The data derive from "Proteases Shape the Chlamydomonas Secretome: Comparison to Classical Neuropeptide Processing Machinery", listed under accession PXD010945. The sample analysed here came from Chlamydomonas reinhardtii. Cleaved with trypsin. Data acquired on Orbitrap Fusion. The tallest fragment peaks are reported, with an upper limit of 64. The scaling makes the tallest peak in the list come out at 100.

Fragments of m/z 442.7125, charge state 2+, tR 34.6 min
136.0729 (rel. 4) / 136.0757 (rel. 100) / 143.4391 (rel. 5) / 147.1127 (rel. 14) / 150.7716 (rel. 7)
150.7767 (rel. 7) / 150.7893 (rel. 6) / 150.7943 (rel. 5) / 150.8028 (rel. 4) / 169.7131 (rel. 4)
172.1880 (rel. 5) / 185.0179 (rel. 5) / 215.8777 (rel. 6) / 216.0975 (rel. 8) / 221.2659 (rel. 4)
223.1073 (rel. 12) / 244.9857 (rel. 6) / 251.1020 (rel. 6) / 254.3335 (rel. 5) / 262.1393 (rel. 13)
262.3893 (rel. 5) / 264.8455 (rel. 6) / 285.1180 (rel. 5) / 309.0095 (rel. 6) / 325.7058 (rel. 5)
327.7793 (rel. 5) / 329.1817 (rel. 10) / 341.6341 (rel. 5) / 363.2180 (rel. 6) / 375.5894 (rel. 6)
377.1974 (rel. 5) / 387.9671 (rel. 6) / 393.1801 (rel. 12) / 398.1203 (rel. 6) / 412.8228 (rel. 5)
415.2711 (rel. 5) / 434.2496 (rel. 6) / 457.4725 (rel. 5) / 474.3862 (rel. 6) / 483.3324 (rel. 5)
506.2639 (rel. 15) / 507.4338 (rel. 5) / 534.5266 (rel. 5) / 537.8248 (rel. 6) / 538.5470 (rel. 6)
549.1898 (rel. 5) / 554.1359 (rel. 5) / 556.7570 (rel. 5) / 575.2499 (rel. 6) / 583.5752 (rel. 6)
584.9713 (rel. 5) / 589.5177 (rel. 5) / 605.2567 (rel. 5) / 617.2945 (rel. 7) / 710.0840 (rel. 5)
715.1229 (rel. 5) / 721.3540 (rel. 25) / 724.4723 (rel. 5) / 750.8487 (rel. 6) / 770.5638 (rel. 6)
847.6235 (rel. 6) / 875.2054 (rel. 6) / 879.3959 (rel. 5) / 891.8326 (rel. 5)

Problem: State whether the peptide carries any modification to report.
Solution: No modification to report.

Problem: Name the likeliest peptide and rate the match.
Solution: YSQLMDK
Estimated confidence: 99%
Alternative assignments: none in contention

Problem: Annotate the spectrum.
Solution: imm Y at 136.0757 | y1 at 147.1127 | internal-SQ at 216.0975 | a2 at 223.1073 | b2 at 251.1020 | y2 at 262.1393 | internal-SQL at 329.1817 | y3 at 393.1801 | y4 at 506.2639 | y5-NH3 at 617.2945 | y6 at 721.3540

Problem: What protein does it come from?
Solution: WSC domain-containing protein (CHLRE_10g421150v5, A0A2K3D969), residues 1624 to 1630.

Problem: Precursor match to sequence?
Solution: The computed m/z is 442.7128; the error is therefore -0.6 ppm.

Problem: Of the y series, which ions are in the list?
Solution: y1, y2, y3, y4 and y6.